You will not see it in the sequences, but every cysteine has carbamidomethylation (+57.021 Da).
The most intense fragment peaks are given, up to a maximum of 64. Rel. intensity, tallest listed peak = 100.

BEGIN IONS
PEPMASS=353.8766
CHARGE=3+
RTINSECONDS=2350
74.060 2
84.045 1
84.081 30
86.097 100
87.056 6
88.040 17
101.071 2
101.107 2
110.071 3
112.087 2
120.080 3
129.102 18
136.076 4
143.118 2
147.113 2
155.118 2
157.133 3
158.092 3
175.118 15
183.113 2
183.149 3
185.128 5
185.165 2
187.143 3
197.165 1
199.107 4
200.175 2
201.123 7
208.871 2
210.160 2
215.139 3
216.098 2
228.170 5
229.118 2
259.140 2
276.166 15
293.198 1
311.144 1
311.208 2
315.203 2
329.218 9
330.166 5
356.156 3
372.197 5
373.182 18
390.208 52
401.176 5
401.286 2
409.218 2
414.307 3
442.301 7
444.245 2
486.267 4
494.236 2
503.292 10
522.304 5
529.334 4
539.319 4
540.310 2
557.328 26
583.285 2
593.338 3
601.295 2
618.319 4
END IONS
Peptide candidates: {"KVTLDINTR": 0.99}
Modified residues: none
Chemical formula: C45H82N14O15
Intensity explained: 81%
Backbone bonds with an ion: 7 of 8
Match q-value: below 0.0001
Protein match: Large ribosomal subunit assembly factor BipA (bipA, A0A9R0P5I1)
Taxon: Amycolatopsis mediterranei
Measured neutral mass: 1058.608 Da
Residues whose order the peaks leave open: K1-V2
Assignments: 175.12 y1+, 276.17 y2+, 390.21 y3+, 503.29 y4+, 618.32 y5+, 228.17 b2+, 329.22 b3+, 442.30 b4+, 557.33 b5+, 158.09 y1-NH3+, 259.14 y2-NH3+, 372.20 y3-H2O+, 373.18 y3-NH3+, 486.27 y4-NH3+, 601.30 y5-NH3+, 210.16 b2-H2O+, 311.21 b3-H2O+, 539.32 b5-H2O+, 101.11 a1+, 200.18 a2+, 414.31 a4+, 529.33 a5+, 183.11 internal VT-H2O, 187.14 internal TL-CO, 201.12 internal VT, 215.14 internal TL, 216.10 internal NT, 229.12 internal LD, 330.17 internal TLD, 74.06 Imm-T, 84.08 Imm-K-NH3, 86.10 Imm-L/I, 87.06 Imm-N, 88.04 Imm-D, 112.09 Imm-R-NH3

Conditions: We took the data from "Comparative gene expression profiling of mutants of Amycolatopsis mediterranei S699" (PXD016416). The sample is from Amycolatopsis mediterranei S699. Sample conditions: material: cells. Cleaved with trypsin. The instrument used was Q Exactive.